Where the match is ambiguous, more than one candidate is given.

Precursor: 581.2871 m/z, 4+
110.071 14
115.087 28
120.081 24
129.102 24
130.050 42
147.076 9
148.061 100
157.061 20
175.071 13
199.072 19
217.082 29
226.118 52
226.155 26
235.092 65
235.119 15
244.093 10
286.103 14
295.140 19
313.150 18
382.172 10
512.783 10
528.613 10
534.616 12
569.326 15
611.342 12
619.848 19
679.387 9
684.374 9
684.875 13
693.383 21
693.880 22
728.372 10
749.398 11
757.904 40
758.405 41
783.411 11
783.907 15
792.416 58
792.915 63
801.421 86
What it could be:
- KPTTSKFPHLTFESPQSSSSE [90%]
Modifications: none
Theoretical neutral mass: 2321.1176 Da
Precursor neutral mass: 2321.119 Da
Residues the ladder does not order: K1-P2, T3-H9, P15-S19
Assigned peaks: imm(H) = 110.071, imm(F) = 120.081, y1-H2O+ = 130.050, SS-CO internal = 147.076, y1+ = 148.061, SS-H2O internal = 157.061, SS internal = 175.071, y2-H2O+ = 217.082, PQ internal = 226.118, b2+ = 226.155, y2+ = 235.092, PH internal = 235.119, SPQ-H2O internal = 295.140, SPQ internal = 313.150, b9++ = 512.783, b14+++ = 534.616, b10++ = 569.326, b11++ = 619.848, b12-H2O++ = 684.374, b12-NH3++ = 684.875, b12++ = 693.383, b12++ isotope = 693.880, b13++ = 757.904, b13++ isotope = 758.405, b14-H2O++ = 792.416, b14-H2O++ isotope = 792.915, b14++ = 801.421

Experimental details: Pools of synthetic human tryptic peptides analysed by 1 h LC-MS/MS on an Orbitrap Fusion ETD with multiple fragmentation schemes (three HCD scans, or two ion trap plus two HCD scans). Fragmentation used: HCD. Sample: chemically synthesised peptides.